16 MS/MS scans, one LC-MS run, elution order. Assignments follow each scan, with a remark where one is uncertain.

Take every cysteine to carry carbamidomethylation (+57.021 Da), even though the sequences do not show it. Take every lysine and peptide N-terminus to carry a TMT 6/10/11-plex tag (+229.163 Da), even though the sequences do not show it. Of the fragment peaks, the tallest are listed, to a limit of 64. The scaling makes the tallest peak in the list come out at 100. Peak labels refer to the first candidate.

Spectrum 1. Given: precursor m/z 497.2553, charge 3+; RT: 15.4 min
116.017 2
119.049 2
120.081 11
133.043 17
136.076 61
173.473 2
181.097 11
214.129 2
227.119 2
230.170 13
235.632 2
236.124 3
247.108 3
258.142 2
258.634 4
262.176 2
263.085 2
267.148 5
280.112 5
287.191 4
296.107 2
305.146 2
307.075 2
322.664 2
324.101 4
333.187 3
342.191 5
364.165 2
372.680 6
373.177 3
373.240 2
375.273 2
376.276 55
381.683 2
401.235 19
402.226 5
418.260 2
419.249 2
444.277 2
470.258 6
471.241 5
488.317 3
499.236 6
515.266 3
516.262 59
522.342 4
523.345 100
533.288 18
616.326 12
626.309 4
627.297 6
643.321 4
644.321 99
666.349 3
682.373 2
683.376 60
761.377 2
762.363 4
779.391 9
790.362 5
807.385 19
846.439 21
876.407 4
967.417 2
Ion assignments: imm(F) (120.08); imm(C(cam)) (133.04); imm(Y) (136.08); tag ion (230.17); y2^2 (262.18); b1 (287.19); internal YC-CO (296.11); internal YC (324.10); y3^2 (342.19); a2 (373.24); y1 (376.28); b2 (401.24); b3-NH3 (499.24); b3 (516.26); y2 (523.35); a4 (616.33); b4-H2O (626.31); b4-NH3 (627.30); b4 (644.32); y3-NH3 (666.35); y3 (683.38); a5 (779.39); b5-NH3 (790.36); b5 (807.39); y4 (846.44); b6 (967.42)
Peptide call: GNN(deam)QYCFK
Probability correct: 90%
Other possibilities: GN(deam)NQYCFK (prob. 10%)
These differ only in where the modification sits.
PTMs: deamidation on N3; Theoretical neutral mass: 1488.7437 Da; Backbone bonds with an ion: 7 of 7; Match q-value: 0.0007; Order not fixed by the main ion series: none

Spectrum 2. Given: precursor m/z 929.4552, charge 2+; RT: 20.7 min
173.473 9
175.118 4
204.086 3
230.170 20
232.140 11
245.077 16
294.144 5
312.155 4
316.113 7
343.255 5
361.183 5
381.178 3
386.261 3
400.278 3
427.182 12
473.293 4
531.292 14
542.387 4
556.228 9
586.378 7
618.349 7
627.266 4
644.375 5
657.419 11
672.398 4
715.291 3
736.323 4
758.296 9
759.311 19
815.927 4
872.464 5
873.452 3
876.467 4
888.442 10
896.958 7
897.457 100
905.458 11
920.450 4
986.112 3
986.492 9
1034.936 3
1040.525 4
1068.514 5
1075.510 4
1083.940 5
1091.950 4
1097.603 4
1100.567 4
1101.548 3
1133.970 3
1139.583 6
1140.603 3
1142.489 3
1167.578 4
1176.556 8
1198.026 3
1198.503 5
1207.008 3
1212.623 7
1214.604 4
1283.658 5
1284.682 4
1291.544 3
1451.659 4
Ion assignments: y1 (175.12); tag ion (230.17); b1 (343.26); b2 (400.28); b3 (618.35); parent-CH4SO^2 (897.46); b6 (905.46); parent-H2O^2 (920.45); a7 (1040.53); b7 (1068.51); b8 (1167.58); y13-CH4SO (1451.66)
Peptide call: LGW(diox)TADYVM(ox)ANSPR
Probability correct: 40%

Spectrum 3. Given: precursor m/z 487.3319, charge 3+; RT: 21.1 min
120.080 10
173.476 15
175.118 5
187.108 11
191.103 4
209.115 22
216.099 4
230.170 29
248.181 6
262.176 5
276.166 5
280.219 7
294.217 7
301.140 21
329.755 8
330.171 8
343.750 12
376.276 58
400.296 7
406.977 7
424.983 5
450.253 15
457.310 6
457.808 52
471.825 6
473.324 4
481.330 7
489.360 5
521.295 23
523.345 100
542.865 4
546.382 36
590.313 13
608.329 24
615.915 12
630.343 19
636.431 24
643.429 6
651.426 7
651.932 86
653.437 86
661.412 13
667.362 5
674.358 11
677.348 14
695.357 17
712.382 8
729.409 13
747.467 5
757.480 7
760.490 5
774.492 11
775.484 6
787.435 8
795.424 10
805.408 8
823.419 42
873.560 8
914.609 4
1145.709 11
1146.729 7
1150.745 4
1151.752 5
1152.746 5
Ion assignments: tag ion (230.17); b1^2 (294.22); b2^2 (343.75); y1 (376.28); b3^2 (400.30); b4^2 (457.81); parent-H2O^3 (481.33); y2 (489.36); b6^2 (542.87); y3 (546.38); y4 (661.41); y5 (774.49); y6 (873.56); b4 (914.61)
Peptide call: KVLN(deam)GLK
Probability correct: 99%
PTMs: deamidation on N4; Theoretical neutral mass: 1458.9742 Da; Backbone bonds with an ion: 6 of 6; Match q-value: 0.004; Order not fixed by the main ion series: none

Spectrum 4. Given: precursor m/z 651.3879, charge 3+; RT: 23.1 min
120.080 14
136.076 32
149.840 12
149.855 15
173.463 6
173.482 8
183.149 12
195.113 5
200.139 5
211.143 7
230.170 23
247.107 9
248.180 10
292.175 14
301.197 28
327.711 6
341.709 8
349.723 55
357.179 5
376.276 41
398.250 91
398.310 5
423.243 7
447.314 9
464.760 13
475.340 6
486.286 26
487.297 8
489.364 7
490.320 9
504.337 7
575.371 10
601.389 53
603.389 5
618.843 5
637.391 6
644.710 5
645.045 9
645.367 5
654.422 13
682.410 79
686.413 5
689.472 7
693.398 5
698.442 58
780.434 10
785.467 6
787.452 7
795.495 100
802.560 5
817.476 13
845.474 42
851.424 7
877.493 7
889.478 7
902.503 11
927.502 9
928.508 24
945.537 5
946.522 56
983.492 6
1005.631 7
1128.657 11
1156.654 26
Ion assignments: imm(Y) (136.08); internal PL-CO (183.15); internal PP (195.11); internal PL (211.14); tag ion (230.17); y3^2 (301.20); y4^2 (349.72); y1 (376.28); y5^2 (398.25); b4 (486.29); y2 (504.34); y3 (601.39); parent-H2O^3 (645.05); b6 (682.41); y4 (698.44); y5 (795.50); a7 (817.48); b7 (845.47); b8-H2O (928.51); b8 (946.52); y7 (1005.63); a10 (1128.66); b10 (1156.65)
Peptide call: AAGGPVYTPLPPPQK isolated at M+1
Probability correct: 99%
PTMs: only the fixed ones; Theoretical neutral mass: 1950.1344 Da; Backbone bonds with an ion: 9 of 14; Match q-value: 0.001; Order not fixed by the main ion series: A1-G4, P5-V6, P9-L10

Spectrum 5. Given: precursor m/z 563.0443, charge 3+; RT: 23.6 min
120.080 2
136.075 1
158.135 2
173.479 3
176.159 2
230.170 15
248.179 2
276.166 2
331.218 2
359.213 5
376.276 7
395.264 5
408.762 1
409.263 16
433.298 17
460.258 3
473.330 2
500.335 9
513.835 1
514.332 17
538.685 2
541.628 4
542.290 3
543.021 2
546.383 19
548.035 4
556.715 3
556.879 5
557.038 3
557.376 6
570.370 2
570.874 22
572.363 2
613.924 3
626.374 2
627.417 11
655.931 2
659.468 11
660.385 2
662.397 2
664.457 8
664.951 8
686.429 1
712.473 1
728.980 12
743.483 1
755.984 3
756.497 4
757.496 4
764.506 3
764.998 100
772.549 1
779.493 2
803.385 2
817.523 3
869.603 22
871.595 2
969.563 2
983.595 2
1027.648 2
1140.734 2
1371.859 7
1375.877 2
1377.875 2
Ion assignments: tag ion (230.17); a1 (331.22); b1 (359.21); y1 (376.28); b3^2 (409.26); y2 (433.30); b2 (460.26); b5^2 (514.33); y3 (546.38); parent-NH3^3 (557.04); parent-NH3^3 M+1 (557.38); b6^2 (570.87); b7^2 (627.42); b8^2 (655.93); y4 (659.47); y8^2 (664.46); y5 (772.55); b3 (817.52); y6 (869.60); b5 (1027.65); b6 (1140.73)
Peptide call: ETKPLLLGK isolated at M+1
Probability correct: 99%
PTMs: only the fixed ones; Theoretical neutral mass: 1685.1060 Da; Backbone bonds with an ion: 8 of 8; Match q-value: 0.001; Order not fixed by the main ion series: none

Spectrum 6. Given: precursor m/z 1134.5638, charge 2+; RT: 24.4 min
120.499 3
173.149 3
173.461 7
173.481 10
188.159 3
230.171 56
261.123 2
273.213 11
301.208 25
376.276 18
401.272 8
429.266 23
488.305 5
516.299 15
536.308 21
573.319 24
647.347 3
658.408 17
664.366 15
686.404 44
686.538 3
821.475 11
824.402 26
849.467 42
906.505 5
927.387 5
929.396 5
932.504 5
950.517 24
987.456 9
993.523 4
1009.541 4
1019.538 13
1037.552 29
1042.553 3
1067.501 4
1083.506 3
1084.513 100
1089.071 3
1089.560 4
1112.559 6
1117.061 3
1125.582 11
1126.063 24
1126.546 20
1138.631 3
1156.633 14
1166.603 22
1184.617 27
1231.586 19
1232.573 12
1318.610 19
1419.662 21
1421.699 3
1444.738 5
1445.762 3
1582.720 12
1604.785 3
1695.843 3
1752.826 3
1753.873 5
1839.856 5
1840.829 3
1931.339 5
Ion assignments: tag ion (230.17); internal PY (261.12); a1 (273.21); b1 (301.21); y1 (376.28); a2 (401.27); b2 (429.27); a3 (488.31); b3 (516.30); y2 (536.31); b4 (573.32); a5 (658.41); y3 (664.37); b5 (686.40); a6 (821.48); y4 (824.40); b6 (849.47); b7-H2O (932.50); b7 (950.52); y5 (987.46); b8-H2O (1019.54); b8 (1037.55); y6 (1084.51); b9-H2O (1166.60); b9 (1184.62); y7 (1231.59); y8 (1318.61); y9 (1419.66); b11 (1444.74); y10 (1582.72); y12 (1752.83); y13 (1839.86)
Peptide call: AQSGLYTSFPYCQCK
Probability correct: 99%
PTMs: only the fixed ones; Theoretical neutral mass: 2267.1121 Da; Backbone bonds with an ion: 14 of 14; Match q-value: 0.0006; Order not fixed by the main ion series: none

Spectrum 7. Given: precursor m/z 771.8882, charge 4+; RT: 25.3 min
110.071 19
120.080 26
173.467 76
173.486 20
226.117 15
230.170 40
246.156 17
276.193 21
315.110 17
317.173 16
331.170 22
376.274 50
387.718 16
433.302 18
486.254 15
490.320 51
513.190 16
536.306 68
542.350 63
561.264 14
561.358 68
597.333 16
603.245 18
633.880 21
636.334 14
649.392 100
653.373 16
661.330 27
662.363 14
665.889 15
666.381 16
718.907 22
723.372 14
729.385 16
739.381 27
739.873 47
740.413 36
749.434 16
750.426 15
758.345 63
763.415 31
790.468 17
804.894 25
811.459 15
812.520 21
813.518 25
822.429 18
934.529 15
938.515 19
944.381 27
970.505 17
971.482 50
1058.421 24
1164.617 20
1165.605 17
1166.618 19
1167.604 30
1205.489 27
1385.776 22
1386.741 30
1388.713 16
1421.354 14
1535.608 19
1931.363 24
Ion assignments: tag ion (230.17); y1 (376.27); y2 (433.30); y3 (490.32); b3 (542.35); y4 (561.36); y12^2 (739.87); y6 (790.47); b6 (811.46); b7 (971.48); y9 (1164.62); b9 (1167.60)
Peptide call: AQLPGN(deam)CPVGPDGLPGCPYNTQAGGK
Probability correct: 85%
PTMs: deamidation on N6; Theoretical neutral mass: 3083.5210 Da; Backbone bonds with an ion: 11 of 25; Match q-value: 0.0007; Order not fixed by the main ion series: A1-L3, P4-N6, P8-V9, G10-L14, P15-C17, P18-N20, T21-Q22

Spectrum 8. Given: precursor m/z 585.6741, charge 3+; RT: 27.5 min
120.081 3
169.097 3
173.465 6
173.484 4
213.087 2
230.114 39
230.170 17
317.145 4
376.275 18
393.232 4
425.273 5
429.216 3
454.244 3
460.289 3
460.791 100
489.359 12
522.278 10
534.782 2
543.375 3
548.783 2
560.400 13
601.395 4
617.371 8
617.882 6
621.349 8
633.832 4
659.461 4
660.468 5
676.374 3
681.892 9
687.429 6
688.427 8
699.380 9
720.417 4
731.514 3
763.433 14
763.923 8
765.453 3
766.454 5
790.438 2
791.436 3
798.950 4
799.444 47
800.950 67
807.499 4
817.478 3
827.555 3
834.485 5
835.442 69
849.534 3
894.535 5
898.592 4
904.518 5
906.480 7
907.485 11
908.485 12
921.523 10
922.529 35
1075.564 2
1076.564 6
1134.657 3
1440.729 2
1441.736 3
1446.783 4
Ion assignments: no assignments
Peptide call: unidentified

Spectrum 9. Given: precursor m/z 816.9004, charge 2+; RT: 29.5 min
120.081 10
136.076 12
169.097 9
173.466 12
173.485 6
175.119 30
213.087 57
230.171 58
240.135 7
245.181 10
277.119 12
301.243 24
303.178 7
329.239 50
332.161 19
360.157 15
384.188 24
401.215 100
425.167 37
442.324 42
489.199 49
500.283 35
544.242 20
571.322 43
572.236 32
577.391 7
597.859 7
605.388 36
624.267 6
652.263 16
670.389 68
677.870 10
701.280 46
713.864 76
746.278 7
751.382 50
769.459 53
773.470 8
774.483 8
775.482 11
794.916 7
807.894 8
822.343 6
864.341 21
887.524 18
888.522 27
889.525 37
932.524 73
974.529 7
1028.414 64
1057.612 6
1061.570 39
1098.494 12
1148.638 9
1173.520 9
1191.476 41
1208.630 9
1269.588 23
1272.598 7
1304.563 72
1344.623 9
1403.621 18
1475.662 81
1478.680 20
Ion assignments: imm(Y) (136.08); tag ion (230.17); internal PAA (240.14); a1 (301.24); b1 (329.24); internal YPA (332.16); b2 (442.32); a3 (577.39); b3 (605.39); y7 (746.28); b5 (773.47); parent-H2O^2 (807.89); b6 (887.52); y10 (1028.41); y11 (1191.48); y12 (1304.56)
Peptide call: VLYPANPAAYDGM, carrying a sodium ion in place of a proton (+21.982 Da) at an undetermined site
Probability correct: 40%

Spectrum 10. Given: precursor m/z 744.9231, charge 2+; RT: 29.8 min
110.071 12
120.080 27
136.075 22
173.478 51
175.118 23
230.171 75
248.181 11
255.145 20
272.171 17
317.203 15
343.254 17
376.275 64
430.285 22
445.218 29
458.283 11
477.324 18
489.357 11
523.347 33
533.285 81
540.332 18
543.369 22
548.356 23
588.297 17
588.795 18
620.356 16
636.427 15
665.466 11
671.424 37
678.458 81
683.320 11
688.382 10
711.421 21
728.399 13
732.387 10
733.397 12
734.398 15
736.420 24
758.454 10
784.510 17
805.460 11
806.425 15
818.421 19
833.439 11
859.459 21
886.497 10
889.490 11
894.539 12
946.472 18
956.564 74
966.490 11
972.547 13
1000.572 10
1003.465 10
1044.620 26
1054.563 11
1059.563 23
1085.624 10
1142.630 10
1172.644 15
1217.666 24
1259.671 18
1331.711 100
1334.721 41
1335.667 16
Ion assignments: y1 (175.12); tag ion (230.17); y2-NH3 (255.15); y2 (272.17); b1 (317.20); b2 (430.29); y3-NH3 (445.22); y4 (533.29); b3 (543.37); b4 (671.42); parent-NH3^2 (736.42); b5 (784.51); y7 (818.42); y8 (946.47); b7 (956.56); y9 (1059.56); y10 (1172.64); b9 (1217.67)
Peptide call: SLLQLGDAW(kyn)PR
Probability correct: 90%
PTMs: oxidation to kynurenine on W9; Theoretical neutral mass: 1487.8299 Da; Backbone bonds with an ion: 8 of 10; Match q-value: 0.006; Order not fixed by the main ion series: G6-D7, A8-W9

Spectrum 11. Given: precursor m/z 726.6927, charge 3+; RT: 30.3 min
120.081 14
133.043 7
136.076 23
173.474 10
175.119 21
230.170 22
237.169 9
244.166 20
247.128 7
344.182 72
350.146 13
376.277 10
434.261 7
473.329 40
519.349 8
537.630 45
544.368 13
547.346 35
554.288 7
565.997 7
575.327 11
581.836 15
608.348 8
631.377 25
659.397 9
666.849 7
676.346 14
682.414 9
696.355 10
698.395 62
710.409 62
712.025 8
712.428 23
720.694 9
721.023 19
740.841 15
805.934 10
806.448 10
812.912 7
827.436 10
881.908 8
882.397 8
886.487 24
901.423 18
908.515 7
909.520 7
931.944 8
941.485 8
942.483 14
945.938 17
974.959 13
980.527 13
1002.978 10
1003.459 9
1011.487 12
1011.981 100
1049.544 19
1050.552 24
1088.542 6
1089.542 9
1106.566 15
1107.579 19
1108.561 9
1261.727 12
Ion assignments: no assignments
Peptide call: no confident match

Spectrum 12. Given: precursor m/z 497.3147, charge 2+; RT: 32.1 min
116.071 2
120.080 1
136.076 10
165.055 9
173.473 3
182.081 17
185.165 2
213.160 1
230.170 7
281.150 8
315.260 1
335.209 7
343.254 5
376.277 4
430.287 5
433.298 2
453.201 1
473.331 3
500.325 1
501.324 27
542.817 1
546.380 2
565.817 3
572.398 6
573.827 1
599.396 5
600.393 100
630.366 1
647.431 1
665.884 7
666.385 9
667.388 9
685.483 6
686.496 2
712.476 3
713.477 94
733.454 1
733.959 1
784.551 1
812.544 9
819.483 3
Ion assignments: imm(Y) (136.08); y1 (182.08); internal VL-CO (185.17); internal VL (213.16); tag ion (230.17); y2 (281.15); a1 (315.26); b1 (343.25); b2 (430.29); a3 (473.33); b3 (501.32); a4 (572.40); b4 (600.39); a5 (685.48); b5 (713.48); a6 (784.55); b6 (812.54)
Peptide call: LSAVLVY
Probability correct: 99%
PTMs: only the fixed ones; Theoretical neutral mass: 992.6109 Da; Backbone bonds with an ion: 6 of 6; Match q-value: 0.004; Order not fixed by the main ion series: none

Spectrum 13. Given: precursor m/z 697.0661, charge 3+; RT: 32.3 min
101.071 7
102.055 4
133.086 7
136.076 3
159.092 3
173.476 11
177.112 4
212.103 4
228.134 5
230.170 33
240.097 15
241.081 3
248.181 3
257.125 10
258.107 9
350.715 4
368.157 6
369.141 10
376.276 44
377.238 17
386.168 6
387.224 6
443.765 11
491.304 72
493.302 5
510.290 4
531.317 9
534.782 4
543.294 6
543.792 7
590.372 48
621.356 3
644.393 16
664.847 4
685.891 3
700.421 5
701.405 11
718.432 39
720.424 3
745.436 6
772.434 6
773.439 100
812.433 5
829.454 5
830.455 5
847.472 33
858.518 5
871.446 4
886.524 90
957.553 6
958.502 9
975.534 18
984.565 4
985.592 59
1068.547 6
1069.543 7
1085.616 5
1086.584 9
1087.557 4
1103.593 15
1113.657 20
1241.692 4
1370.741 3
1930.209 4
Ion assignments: imm(Q) (101.07); imm(E) (102.06); internal VQ (228.13); tag ion (230.17); internal QE-H2O (240.10); internal QQ (257.13); internal QE (258.11); y4-H2O^2 (350.72); internal QQE-H2O (368.16); y1 (376.28); b1 (377.24); internal QQE (386.17); y2 (491.30); internal PGLEL (510.29); b3 (531.32); y7-H2O^2 (543.29); y7-NH3^2 (543.79); y3 (590.37); b4 (644.39); y4-H2O (700.42); y4-NH3 (701.41); y4 (718.43); b5 (773.44); y5-H2O (829.45); y5-NH3 (830.46); y5 (847.47); b6 (886.52); y6-NH3 (958.50); y6 (975.53); b7 (985.59); y7 (1103.59); b8 (1113.66); b9 (1241.69); b10 (1370.74)
Peptide call: FPGLELVQQEQVDK isolated at M+1
Probability correct: 99%
PTMs: only the fixed ones; Theoretical neutral mass: 2087.1669 Da; Backbone bonds with an ion: 12 of 13; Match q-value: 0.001; Order not fixed by the main ion series: P2-G3

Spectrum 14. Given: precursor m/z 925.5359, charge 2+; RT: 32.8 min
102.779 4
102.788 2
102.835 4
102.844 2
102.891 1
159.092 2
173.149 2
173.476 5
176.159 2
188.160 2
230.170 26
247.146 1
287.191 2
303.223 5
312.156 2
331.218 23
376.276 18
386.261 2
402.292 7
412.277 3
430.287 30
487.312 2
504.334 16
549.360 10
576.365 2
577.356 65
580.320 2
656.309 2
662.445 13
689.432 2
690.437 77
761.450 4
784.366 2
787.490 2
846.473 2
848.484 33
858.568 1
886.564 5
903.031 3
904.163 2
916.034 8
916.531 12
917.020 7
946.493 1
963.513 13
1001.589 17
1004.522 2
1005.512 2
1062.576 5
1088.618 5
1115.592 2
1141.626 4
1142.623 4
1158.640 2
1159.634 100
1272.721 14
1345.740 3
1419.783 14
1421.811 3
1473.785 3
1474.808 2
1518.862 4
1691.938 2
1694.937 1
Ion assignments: imm(W) (159.09); tag ion (230.17); internal VF (247.15); a1 (303.22); internal PVD (312.16); b1 (331.22); y1 (376.28); a2 (402.29); b2-H2O (412.28); b2 (430.29); y2-NH3 (487.31); y2 (504.33); a3 (549.36); b3 (577.36); y8^2 (580.32); internal PVDSAW (656.31); a4 (662.45); b4 (690.44); y4 (761.45); b5 (787.49); y5 (848.48); a6 (858.57); b6 (886.56); parent-H2O^2 (916.03); parent-NH3^2 (916.53); y6-NH3 (946.49); y6 (963.51); b7 (1001.59); y7 (1062.58); b8 (1088.62); y9 (1272.72); b10 (1345.74); y10 (1419.78); b11 (1473.79); y11 (1518.86)
Peptide call: TVFLPVDSAWQK isolated at M+1
Probability correct: 99%
PTMs: only the fixed ones; Theoretical neutral mass: 1848.0551 Da; Backbone bonds with an ion: 10 of 11; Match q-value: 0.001; Order not fixed by the main ion series: A9-W10

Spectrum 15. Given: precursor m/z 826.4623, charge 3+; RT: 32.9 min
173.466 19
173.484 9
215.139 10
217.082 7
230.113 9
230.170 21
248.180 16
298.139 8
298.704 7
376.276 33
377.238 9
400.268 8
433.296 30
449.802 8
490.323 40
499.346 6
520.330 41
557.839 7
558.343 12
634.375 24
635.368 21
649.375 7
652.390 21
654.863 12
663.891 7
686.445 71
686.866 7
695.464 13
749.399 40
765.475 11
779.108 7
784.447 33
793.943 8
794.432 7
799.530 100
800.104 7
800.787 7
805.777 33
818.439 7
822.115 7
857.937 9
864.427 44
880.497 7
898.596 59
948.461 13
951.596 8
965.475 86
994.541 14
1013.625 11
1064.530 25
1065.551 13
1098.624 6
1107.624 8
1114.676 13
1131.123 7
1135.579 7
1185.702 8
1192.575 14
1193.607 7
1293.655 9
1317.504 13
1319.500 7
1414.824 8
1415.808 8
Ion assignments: internal TD (217.08); internal ATG (230.11); tag ion (230.17); y1 (376.28); b1 (377.24); y2 (433.30); b2 (490.32); y3 (520.33); y4 (634.38); b4 (686.45); y5 (749.40); b5 (799.53); y6 (864.43); b6 (898.60); y7 (965.48); y9 (1135.58); y11 (1293.66)
Peptide call: FLPVIVNTATGAVTDN(deam)NSGK
Probability correct: 60%
Other possibilities: FLPVIVNTATGAVTDNN(deam)SGK (prob. 40%)
These differ only in where the modification sits.

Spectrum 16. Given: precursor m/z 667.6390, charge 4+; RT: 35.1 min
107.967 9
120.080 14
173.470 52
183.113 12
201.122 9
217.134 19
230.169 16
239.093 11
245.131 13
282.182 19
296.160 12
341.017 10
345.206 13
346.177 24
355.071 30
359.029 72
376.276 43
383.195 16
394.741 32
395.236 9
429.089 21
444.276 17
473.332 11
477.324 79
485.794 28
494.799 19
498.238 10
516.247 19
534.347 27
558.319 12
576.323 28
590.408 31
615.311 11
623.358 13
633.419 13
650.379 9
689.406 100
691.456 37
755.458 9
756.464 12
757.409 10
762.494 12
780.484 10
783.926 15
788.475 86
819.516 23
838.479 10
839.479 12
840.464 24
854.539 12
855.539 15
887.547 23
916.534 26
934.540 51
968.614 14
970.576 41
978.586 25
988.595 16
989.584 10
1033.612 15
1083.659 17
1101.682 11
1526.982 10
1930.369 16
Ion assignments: imm(F) (120.08); internal SI-H2O (183.11); internal SI (201.12); internal PF-CO (217.13); tag ion (230.17); internal PF (245.13); internal PFT (346.18); y1 (376.28); y2 (477.32); b4 (576.32); y3 (590.41); b5 (689.41); y4 (691.46); y5 (762.49); y13^2 (783.93); b6 (788.48); y6 (819.52); b7 (887.55); y7-H2O (916.53); y7 (934.54); b8-H2O (970.58); b8 (988.60); y8 (1033.61); b9-H2O (1083.66); b9 (1101.68)
Peptide call: SATSIVVTLPFTSTVN(deam)GATLTK
Probability correct: 98%
PTMs: deamidation on N16; Theoretical neutral mass: 2666.5148 Da; Backbone bonds with an ion: 14 of 21; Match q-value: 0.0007; Order not fixed by the main ion series: S1-S4, P10-T14

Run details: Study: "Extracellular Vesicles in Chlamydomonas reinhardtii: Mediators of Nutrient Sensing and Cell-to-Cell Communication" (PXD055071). Source species: Chlamydomonas reinhardtii. The study examines extracellular vesicles released by the green microalga Chlamydomonas reinhardtii at different growth stages and under nitrogen depletion. EV proteomes were compared across logarithmic growth, nitrogen depletion and plateau (stationary) stage cultures, each in triplicate. Conditions of this sample: material: extracellular vesicles from culture medium. Peptides were generated by digestion with trypsin. Acquisition: HCD on Orbitrap Fusion.